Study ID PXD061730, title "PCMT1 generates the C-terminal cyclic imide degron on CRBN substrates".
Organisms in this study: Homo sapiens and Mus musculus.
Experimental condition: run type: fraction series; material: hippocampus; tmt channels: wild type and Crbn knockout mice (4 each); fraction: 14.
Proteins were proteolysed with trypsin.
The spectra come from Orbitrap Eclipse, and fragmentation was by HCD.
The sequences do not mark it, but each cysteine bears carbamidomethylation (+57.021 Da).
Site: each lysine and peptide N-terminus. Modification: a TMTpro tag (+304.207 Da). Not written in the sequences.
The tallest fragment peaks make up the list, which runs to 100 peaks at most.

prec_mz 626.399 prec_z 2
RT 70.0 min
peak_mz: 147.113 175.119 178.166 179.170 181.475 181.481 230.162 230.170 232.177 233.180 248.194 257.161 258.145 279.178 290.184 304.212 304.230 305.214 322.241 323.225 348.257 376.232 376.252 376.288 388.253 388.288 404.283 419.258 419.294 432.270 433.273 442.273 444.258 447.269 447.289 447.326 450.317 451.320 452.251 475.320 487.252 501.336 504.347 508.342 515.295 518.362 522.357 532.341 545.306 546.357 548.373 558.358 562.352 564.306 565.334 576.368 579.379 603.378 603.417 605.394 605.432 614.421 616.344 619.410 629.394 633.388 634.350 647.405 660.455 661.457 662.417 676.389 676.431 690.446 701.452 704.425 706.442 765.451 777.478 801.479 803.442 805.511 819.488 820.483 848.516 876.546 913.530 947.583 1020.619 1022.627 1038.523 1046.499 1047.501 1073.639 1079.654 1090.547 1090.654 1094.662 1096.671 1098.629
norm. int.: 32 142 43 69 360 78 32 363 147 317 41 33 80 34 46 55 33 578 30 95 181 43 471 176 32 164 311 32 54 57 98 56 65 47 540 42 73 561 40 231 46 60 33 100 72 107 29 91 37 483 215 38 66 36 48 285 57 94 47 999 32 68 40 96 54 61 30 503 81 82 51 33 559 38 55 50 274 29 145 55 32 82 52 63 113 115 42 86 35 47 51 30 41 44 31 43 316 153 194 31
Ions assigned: y1 +K 451.320, y2 +P 548.373, y3 +A 619.410, y4 +S 706.442, y5 +A 777.478, y6 +A 848.516, b1 +V 404.283, b2 +A 475.320, b3 +A 546.357, b4 +S 633.388, b5 +A 704.425, b6 +P 801.479, a1 376.288, a2 447.326, a3 518.362, a5 676.431, whole tag 305.214
Candidate: VAASAPK - 0.85
PTMs: only the fixed ones
Chemical formula: C44[13C]14H100N10[15N]4O15
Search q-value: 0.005
Measured neutral mass: 1250.783 Da
Order not shown by the fragments: none
Probable second peptide in the scan: AAVTPGK, 2+, precursor 626.40. Ions: b2 447.289, y2 508.342, y3 605.394, b4 647.405, y5 805.511, y6 876.546